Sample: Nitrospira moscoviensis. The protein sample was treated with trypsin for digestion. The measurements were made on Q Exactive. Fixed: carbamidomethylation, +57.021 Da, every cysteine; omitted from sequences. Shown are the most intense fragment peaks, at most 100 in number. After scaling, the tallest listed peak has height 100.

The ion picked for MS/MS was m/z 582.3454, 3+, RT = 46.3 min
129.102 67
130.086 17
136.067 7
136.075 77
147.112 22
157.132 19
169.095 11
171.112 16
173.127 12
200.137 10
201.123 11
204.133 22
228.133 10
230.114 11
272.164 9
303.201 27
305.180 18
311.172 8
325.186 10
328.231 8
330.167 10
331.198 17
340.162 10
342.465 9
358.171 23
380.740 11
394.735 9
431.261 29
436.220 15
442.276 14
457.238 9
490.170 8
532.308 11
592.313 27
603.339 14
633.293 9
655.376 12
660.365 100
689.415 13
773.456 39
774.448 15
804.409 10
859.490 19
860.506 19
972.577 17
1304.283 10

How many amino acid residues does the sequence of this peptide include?
The peptide is 18 residues long.

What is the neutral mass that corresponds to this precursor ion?
The m/z less the proton mass (1.00728), all multiplied by 3, is 1744.014 Da.

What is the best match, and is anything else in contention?
KKPAYTVAILGATGAVGK (confidence 99%)

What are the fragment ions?
660.365 -> y8, 136.075 -> Y immonium, 129.102 -> b2(2+), 773.456 -> y9, 431.261 -> y5, 303.201 -> y3, 147.112 -> y1, 204.133 -> y2, 859.490 -> b8, 972.577 -> b9, 130.086 -> y1-NH3, 171.112 -> int VA, 603.339 -> y7, 173.127 -> int TV-CO, 532.308 -> y6, 230.114 -> int GAT, 201.123 -> int TV, 169.095 -> int PA, 228.133 -> int GAV, 394.735 -> b7(2+)

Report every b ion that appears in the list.
b2, b7, b8 and b9.

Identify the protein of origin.
Aspartate-semialdehyde dehydrogenase (asd, A0A0K2G9M1), residues 4 to 21.